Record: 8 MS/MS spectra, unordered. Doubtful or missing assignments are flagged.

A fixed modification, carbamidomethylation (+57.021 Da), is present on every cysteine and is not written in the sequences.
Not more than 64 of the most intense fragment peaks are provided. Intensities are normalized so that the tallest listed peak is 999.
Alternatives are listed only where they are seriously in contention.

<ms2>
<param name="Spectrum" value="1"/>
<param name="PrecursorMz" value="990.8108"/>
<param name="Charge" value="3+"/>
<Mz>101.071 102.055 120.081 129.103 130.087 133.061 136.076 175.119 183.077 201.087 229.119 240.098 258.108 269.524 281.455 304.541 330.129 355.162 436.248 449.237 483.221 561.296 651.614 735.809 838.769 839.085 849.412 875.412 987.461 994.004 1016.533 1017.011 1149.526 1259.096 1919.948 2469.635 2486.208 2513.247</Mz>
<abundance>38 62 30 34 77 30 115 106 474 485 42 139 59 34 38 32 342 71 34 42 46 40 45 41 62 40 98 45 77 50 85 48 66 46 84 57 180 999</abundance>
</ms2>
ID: unidentified

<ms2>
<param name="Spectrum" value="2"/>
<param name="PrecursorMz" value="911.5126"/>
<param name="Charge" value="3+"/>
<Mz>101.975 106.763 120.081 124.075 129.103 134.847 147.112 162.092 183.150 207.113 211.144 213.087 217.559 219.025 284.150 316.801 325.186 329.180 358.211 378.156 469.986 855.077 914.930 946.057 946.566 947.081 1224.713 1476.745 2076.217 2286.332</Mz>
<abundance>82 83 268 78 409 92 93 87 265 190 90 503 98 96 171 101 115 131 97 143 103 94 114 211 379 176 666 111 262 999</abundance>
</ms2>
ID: FSPDPLNAPISQLKPGEILVLENLK
Confidence: 60%
Next best: another sequence or form 40%
Matched peaks: y1 (147.112), y11 (1224.713), y17^2+ (946.057), y19 (2076.217), y21 (2286.332), y1-H2O (129.103), a2 (207.113), internal PL-CO (183.150), internal PL (211.144), internal PD (213.087), internal PLN (325.186), internal ISQ (329.180), immonium F (120.081), y17^2+ isotope (946.566)

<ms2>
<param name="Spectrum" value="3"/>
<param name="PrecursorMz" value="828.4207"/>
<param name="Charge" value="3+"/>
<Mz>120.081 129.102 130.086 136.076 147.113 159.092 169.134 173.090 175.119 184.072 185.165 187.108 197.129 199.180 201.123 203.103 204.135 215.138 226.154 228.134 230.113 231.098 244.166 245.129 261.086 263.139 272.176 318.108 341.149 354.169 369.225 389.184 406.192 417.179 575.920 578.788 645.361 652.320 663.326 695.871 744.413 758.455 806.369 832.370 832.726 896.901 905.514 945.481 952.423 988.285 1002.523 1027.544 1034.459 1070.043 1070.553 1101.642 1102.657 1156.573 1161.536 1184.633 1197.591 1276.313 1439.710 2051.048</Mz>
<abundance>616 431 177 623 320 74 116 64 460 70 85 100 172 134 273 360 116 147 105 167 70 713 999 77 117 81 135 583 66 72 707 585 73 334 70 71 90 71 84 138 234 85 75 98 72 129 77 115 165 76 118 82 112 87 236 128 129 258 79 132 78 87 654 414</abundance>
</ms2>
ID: none found

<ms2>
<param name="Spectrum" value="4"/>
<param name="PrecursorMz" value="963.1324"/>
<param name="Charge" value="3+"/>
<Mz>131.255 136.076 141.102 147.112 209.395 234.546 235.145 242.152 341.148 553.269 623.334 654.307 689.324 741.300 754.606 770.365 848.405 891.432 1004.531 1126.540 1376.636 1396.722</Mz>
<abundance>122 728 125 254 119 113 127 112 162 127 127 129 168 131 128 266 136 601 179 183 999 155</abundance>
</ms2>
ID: AAQEADALPSSSVVNAPSVSASGIDDAAMR
Confidence: 60%
Next best: another sequence or form 40%
Matched peaks: y8 (848.405), y14 (1376.636), b8 (770.365)

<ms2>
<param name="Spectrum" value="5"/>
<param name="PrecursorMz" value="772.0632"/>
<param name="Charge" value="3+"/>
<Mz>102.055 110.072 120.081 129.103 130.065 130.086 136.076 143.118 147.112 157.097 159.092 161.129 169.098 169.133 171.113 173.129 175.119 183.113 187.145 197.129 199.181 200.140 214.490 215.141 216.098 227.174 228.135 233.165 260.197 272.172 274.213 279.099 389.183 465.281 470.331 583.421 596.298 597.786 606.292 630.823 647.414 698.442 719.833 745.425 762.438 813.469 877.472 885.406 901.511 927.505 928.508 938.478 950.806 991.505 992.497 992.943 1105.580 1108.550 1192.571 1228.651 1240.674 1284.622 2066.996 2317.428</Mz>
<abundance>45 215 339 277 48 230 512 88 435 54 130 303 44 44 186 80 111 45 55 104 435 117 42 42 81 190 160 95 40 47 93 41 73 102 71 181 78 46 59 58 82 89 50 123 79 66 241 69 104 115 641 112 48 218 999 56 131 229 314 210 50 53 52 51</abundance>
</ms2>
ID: no confident match

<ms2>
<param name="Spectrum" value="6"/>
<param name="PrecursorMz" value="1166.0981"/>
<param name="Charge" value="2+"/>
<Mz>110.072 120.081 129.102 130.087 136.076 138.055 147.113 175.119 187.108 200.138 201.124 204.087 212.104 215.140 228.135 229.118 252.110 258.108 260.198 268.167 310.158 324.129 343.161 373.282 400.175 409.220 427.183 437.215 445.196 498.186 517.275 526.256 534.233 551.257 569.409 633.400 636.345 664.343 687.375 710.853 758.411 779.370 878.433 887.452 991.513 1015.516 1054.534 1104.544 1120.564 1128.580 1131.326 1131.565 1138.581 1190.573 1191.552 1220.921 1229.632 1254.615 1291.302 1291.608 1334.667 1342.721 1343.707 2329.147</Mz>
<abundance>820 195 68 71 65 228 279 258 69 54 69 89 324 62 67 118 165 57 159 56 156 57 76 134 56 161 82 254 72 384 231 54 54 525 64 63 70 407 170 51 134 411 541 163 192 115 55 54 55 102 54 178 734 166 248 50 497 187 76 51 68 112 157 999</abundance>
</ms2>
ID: unidentified

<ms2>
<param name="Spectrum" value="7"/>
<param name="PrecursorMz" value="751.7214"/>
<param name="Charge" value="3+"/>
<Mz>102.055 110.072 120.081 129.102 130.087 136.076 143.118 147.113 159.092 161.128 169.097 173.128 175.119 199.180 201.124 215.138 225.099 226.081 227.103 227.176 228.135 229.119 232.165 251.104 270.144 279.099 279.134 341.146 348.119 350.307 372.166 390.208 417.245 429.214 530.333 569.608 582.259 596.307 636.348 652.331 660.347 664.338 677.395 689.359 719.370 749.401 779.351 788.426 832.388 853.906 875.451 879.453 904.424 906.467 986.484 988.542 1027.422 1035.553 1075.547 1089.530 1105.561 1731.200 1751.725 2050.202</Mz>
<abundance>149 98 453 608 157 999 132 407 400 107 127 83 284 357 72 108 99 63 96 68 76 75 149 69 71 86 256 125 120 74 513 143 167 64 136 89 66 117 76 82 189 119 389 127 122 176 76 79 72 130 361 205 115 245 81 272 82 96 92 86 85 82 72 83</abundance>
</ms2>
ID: unassigned

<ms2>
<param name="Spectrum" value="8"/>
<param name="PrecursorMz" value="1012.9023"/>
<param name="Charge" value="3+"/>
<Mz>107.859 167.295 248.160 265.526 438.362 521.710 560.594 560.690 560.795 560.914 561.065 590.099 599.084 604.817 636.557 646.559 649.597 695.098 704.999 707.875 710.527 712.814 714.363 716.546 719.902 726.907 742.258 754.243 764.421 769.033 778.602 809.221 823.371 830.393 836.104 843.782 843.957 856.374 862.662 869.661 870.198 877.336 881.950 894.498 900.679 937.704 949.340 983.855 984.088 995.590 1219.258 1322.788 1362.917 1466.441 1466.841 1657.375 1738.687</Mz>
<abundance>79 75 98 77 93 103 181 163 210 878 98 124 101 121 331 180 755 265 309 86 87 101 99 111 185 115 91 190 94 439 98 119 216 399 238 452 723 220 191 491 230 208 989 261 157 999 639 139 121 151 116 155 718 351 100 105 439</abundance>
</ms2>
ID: unassigned

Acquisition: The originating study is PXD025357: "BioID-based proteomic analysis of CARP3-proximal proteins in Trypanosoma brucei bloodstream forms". Organism: Trypanosoma brucei. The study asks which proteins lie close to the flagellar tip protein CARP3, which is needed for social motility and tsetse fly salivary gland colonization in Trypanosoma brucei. BioID streptavidin enrichment; short SDS-PAGE single band, reduction, alkylation, in-gel trypsin digest; nanoLC C18 108 min gradient on Q Exactive, positive mode, top-12 data-dependent HCD. Proteolytic enzyme: trypsin. The instrument was Q Exactive. Fragment peaks have been charge-reduced to 1+ wherever their charge could be determined.